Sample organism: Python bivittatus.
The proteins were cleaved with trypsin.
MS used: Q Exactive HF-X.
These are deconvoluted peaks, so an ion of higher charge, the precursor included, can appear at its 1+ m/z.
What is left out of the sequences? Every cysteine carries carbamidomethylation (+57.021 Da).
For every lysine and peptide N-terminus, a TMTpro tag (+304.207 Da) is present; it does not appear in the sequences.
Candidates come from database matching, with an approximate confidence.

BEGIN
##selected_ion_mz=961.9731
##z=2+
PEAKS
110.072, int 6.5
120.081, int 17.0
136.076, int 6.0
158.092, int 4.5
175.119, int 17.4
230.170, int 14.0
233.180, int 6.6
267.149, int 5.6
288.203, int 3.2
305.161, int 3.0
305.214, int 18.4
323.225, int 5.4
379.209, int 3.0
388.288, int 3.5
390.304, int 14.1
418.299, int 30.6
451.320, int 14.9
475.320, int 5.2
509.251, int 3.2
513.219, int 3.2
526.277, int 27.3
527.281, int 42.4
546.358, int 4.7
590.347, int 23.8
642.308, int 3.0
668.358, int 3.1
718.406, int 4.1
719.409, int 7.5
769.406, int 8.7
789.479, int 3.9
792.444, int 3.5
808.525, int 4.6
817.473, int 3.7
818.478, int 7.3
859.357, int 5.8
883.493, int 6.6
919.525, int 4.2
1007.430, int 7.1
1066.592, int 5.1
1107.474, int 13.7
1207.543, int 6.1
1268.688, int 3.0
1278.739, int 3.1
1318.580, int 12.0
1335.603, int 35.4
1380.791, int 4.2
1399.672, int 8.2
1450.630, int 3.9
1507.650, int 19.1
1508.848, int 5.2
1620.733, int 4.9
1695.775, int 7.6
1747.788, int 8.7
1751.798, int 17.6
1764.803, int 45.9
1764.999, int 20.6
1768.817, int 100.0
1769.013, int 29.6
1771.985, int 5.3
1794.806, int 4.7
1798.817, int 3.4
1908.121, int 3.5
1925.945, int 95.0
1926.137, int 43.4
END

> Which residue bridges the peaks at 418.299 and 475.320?
The gap equals 57.021 and corresponds to glycine (G), which has a residue mass of 57.021.

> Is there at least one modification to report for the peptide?
No modifications to list.

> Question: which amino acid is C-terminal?
Residue: arginine (R).

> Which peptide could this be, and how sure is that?
LGDQVTFGCDFGFR
Match confidence: 99%

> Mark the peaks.
120.081 [imm(F)] | 158.092 [y1-NH3] | 175.119 [y1] | 305.161 [y2-NH3] | 305.214 [intact tag] | 379.209 [y3] | 390.304 [a1] | 418.299 [b1] | 475.320 [b2] | 509.251 [y4-NH3] | 526.277 [y4] | 590.347 [b3] | 718.406 [b4] | 789.479 [a5] | 817.473 [b5]

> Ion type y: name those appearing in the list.
y1, y3 and y4.